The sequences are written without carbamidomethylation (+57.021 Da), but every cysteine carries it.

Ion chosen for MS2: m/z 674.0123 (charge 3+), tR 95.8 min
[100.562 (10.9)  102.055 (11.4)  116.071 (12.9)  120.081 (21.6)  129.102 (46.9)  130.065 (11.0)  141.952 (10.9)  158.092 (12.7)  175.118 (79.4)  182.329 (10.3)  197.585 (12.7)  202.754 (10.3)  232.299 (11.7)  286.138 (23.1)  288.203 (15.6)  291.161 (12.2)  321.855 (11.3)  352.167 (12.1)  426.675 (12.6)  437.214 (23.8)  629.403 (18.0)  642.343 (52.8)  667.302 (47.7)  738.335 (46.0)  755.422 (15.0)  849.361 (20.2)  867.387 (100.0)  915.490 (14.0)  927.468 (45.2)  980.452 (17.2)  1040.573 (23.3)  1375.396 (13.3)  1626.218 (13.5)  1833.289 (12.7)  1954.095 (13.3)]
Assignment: DAVLKDLGDLIEATEFDR (secure, 99%)
Modified residues: none; Chemical formula: C88H142N22O32; Protein: TELO2-interacting protein 2 (TTI2, Q6NXR4); Observed mass: 2019.015 Da; Order not fixed by the main ion series: D1-V3, L4-D6, G8-D9, T14-E15, F16-D17
Identified fragments: 102.06: imm E, 120.08: imm F, 158.09: y1-NH3, 175.12: y1, 286.14: b3, 437.21: y3, 642.34: b6, 667.30: y5, 738.34: y6, 755.42: b7, 849.36: y7-H2O, 867.39: y7, 927.47: b9, 980.45: y8, 1040.57: b10

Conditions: Source organism: Homo sapiens. Experimental condition: strain: SW480; material: cells; extract: cytoplasmic fraction; treatment: KP772; method: shotgun LC-MS/MS, Q Exactive. Proteolysis: trypsin. The method of fragmentation was HCD.